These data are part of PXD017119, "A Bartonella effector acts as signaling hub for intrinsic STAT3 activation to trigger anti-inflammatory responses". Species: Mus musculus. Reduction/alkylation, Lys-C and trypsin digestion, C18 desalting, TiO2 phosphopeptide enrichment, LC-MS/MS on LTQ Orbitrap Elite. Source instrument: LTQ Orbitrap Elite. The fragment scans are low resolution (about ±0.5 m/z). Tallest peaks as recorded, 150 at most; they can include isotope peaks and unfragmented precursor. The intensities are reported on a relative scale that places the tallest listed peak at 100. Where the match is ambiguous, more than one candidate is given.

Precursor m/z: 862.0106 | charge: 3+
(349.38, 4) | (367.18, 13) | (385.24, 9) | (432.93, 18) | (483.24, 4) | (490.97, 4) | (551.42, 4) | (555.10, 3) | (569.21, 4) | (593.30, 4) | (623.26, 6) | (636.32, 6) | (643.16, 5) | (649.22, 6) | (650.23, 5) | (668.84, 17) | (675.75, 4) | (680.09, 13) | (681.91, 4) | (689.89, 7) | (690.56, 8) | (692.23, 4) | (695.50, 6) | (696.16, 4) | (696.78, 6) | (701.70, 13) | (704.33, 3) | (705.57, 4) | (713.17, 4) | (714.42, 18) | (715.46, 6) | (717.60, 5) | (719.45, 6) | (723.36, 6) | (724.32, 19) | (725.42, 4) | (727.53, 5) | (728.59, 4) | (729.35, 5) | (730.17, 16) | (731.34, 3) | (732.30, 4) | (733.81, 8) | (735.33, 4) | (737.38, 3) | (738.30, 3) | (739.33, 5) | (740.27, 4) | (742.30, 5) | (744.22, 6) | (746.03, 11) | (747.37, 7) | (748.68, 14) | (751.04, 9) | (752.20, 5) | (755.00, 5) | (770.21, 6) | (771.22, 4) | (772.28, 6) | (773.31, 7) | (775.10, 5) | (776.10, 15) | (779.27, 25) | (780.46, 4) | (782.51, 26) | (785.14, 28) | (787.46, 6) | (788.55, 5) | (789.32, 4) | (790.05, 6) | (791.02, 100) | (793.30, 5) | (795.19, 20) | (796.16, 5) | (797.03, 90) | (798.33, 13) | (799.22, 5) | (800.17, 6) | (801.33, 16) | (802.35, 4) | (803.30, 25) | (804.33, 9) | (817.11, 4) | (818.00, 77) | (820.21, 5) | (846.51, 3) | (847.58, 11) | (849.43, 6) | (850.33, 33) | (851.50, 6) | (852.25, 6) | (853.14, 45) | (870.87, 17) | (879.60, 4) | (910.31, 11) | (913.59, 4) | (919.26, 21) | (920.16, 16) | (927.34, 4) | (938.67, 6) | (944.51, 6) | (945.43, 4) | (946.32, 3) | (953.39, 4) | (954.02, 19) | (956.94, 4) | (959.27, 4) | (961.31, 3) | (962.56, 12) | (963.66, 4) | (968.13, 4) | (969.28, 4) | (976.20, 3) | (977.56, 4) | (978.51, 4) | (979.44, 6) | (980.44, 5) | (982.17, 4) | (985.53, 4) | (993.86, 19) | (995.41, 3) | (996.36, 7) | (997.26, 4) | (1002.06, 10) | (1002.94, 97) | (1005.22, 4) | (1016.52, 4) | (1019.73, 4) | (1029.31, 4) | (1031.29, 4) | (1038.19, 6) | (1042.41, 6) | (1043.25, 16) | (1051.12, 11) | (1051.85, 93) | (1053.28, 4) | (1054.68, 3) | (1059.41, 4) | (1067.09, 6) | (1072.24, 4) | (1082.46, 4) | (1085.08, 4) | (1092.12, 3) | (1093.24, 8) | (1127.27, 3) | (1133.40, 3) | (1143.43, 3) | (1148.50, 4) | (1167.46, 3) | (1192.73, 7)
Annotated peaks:
* 593.30 = y4
* 432.93 = y7²⁺ +GVD
* 979.44 = y8 +D
* 680.09 = y11²⁺ +LHE
* 870.87 = y14²⁺ +TNS[Phospho]
* 919.26 = y15²⁺ +P
* 1002.94 = y16²⁺ +S[Phospho]
* 1051.85 = y17²⁺ +P
* 483.24 = b4
* 1059.41 = b9
* 803.30 = b13²⁺
* 714.42 = y12-H3PO4²⁺
* 954.02 = y16-H3PO4²⁺
* 1093.24 = y18-H3PO4²⁺
* 385.24 = b4-H3PO4
* 649.22 = b6-H3PO4
Best match: LSTT[Phospho]PS[Phospho]PTNS[Phospho]LHEDGVDDFRR (prob. 0.30) or LS[Phospho]TTPS[Phospho]PTNS[Phospho]LHEDGVDDFRR (prob. 0.20) or LST[Phospho]TPS[Phospho]PTNS[Phospho]LHEDGVDDFRR (prob. 0.15) or LSTT[Phospho]PS[Phospho]PT[Phospho]NSLHEDGVDDFRR (prob. 0.15)
Measured neutral mass: 2583.010 Da